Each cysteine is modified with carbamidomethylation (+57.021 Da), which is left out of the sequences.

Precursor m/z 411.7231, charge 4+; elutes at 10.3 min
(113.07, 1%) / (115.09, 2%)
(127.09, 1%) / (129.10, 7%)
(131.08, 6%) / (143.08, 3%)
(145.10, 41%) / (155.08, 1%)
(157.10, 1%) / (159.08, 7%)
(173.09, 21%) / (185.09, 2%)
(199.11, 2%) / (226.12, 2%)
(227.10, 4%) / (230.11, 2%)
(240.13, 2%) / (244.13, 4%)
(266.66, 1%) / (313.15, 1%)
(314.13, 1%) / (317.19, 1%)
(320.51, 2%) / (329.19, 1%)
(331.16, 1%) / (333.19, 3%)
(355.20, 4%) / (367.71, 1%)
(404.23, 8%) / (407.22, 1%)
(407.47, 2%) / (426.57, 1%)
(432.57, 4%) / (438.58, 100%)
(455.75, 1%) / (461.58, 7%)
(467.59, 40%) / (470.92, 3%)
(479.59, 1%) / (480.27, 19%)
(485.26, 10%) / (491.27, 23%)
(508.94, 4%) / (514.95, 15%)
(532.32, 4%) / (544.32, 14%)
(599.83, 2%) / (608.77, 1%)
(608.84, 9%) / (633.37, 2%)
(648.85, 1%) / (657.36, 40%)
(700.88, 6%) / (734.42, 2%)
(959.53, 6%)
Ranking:
1. TAASPEKPQTTKATGR	very strong, 99%
Modifications: none | Molecular formula: C68H118N22O25 | Mass error: -0.3 ppm | Neutral mass: 1642.863 Da
Fragment matches: {"438.58": "y12+++", "145.10": "a2+", "467.59": "y13+++", "657.36": "y12++", "491.27": "y14+++", "173.09": "b2+", "480.27": "y9++", "514.95": "y15+++", "544.32": "y10++", "608.84": "y11++", "404.23": "y4+", "159.08": "AS internal", "959.53": "y9+", "700.88": "y13++", "131.08": "AS-CO internal", "227.10": "PE internal", "532.32": "y5+", "244.13": "b3+", "355.20": "PEK internal", "143.08": "AA internal", "333.19": "y3+", "199.11": "PE-CO internal", "226.12": "b3-H2O+", "407.47": "precursor-H2O++++ M+1", "115.09": "AA-CO internal", "633.37": "y6+", "320.51": "y9+++", "599.83": "y11-H2O++", "734.42": "y7+", "230.11": "QT internal", "185.09": "SP internal", "407.22": "precursor-H2O++++", "155.08": "b2-H2O+", "317.19": "y6++", "331.16": "b4+", "157.10": "SP-CO internal", "648.85": "y12-NH3++", "313.15": "b4-H2O+", "367.71": "y7++", "314.13": "SPE internal", "266.66": "y5++"}

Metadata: Conditions of this sample: run type: standard. MS2 fragmentation method: HCD. Origin: chemical peptide synthesis.